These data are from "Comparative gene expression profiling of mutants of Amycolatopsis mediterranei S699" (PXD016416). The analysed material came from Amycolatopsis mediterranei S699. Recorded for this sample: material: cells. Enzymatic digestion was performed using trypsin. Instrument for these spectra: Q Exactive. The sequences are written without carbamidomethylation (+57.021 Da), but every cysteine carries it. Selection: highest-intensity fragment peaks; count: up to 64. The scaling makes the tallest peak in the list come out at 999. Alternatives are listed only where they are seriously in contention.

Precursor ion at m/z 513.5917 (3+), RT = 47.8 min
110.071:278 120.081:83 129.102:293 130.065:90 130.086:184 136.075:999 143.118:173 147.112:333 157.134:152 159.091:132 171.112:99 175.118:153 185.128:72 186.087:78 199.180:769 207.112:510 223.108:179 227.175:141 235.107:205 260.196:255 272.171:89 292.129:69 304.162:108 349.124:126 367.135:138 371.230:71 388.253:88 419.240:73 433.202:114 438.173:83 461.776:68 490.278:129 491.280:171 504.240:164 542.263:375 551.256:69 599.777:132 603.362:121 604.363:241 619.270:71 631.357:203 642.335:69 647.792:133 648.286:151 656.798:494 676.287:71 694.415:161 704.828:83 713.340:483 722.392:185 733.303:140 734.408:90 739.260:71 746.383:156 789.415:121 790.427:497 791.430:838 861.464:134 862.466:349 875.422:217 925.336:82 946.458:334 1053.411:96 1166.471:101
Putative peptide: LLNDHAEDGWQLK (prob. 99%)
Chemical formula: C68H103N19O22
Theoretical neutral mass: 1537.7525 Da
Error: +0.5 ppm
Share of listed intensity explained: 43%
Backbone bonds with an ion: 11 of 12
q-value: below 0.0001
Organism: Amycolatopsis mediterranei
Neutral mass: 1537.753 Da
Order taken from the database: G9-W10
Assignments: 110.071 [immonium H] | 129.102 [y1-H2O] | 130.086 [y1-NH3] | 147.112 [y1] | 159.091 [immonium W] | 199.180 [a2] | 227.175 [b2] | 260.196 [y2] | 367.135 [int(NDH)] | 371.230 [y3-NH3] | 388.253 [y3] | 438.173 [int(NDHA)] | 542.263 [y9 2+] | 599.777 [y10 2+] | 631.357 [y5] | 647.792 [y11-H2O 2+] | 648.286 [y11-NH3 2+] | 656.798 [y11 2+] | 704.828 [y12-NH3 2+] | 713.340 [y12 2+] | 746.383 [y6] | 875.422 [y7] | 946.458 [y8]
Looks chimeric with: YAGELAFPR (2+, m/z 512.27): 175.118 [y1] | 235.107 [b2] | 272.171 [y2] | 292.129 [b3] | 419.240 [y3] | 490.278 [y4] | 603.362 [y5]